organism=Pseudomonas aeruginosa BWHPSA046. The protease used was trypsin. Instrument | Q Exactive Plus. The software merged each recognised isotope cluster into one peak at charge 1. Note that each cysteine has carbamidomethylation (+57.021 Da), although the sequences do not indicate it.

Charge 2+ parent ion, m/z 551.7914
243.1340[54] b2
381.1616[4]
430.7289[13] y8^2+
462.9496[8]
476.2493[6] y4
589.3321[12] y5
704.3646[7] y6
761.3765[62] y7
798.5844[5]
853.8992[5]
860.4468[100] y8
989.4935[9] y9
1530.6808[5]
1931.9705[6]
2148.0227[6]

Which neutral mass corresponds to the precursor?
1101.568 Da, which is the difference m/z − 1.00728 multiplied by 2.

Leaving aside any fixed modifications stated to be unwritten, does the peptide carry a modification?
No, there is none to report.

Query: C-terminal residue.
Arginine, R.

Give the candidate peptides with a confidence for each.
LEVGDIDVSR 0.99

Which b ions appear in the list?
b2.